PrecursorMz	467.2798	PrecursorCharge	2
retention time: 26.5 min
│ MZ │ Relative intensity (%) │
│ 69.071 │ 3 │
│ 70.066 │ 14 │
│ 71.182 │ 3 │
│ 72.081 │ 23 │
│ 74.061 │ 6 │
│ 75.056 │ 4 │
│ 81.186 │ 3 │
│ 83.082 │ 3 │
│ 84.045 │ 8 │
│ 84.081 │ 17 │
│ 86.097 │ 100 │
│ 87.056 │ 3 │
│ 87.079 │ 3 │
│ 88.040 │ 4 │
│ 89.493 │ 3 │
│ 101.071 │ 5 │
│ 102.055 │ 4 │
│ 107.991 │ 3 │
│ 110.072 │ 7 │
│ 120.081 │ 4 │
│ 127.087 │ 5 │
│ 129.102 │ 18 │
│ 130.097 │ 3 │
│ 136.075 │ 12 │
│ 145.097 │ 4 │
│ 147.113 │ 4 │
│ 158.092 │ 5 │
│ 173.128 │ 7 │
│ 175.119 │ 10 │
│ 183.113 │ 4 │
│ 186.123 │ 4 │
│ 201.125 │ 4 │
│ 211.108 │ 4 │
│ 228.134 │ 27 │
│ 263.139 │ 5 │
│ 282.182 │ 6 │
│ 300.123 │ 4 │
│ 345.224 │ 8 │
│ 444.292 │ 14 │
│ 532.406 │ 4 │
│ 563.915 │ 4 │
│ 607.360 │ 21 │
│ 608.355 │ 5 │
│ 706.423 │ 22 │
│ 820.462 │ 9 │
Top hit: INVYVVAR 0.99
Elemental formula: C43H72N12O11; Calculated monoisotopic mass: 932.5444 Da; Precursor error: +0.7 ppm; Bonds covered: 6 of 7; Taxon: Pseudoramibacter alactolyticus; Residues whose order the peaks leave open: V6-A7
Interpreted peaks: y1 at 175.119, y3 at 345.224, y4 at 444.292, y5 at 607.360, y6 at 706.423, y7 at 820.462, b2 at 228.134, y1-NH3 at 158.092, b2-NH3 at 211.108, internal VY at 263.139, imm. V at 72.081, imm. L/I at 86.097, imm. N at 87.056, imm. Y at 136.075

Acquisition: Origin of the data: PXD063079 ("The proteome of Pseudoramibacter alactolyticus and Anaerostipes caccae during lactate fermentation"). The study covers Anaerostipes caccae and Pseudoramibacter alactolyticus. Recorded for this sample: material: cells; time: mid-exponential phase. Digestion: trypsin. Instrument = Q Exactive; fragmentation = HCD.